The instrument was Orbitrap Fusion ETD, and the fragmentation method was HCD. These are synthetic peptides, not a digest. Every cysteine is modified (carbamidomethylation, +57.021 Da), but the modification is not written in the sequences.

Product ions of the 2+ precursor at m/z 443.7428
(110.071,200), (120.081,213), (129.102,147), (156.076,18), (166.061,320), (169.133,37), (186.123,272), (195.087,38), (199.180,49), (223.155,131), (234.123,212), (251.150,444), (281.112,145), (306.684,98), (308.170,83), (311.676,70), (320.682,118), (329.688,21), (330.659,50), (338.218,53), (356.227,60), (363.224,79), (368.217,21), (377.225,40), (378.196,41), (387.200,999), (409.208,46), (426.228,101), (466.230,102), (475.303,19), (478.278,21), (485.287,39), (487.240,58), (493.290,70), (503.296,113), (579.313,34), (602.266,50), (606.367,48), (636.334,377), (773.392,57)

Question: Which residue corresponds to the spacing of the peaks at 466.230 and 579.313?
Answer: The match is leucine or isoleucine (L/I): gap 113.083, residue mass 113.084.

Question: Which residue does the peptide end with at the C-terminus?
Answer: Aspartate (D).

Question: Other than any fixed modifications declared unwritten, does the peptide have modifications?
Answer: None.

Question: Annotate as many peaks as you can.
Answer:
110.071: H immonium
120.081: F immonium
186.123: internal GK
195.087: internal HG
223.155: a2
251.150: b2
281.112: y2
308.170: b3
356.227: internal GIGK
368.217: b7-18^2
377.225: b7^2
378.196: y7-18^2
387.200: y7^2
409.208: y3
466.230: y4
478.278: b5
579.313: y5
606.367: b6
636.334: y6
773.392: y7

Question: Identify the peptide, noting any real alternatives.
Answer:
1. IHGIGKFD - very strong

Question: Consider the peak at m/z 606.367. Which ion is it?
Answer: Identity of m/z 606.367: b6 - the first 6 residues (IHGIGK), charge 1+.

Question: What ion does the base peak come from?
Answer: m/z 387.200 represents y7^2, namely the last 7 residues (HGIGKFD), charge 2+.

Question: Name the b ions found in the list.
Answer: b2, b3, b5, b6 and b7.

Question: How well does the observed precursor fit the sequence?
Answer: Calculation gives m/z 443.7427, hence an error of +0.2 ppm.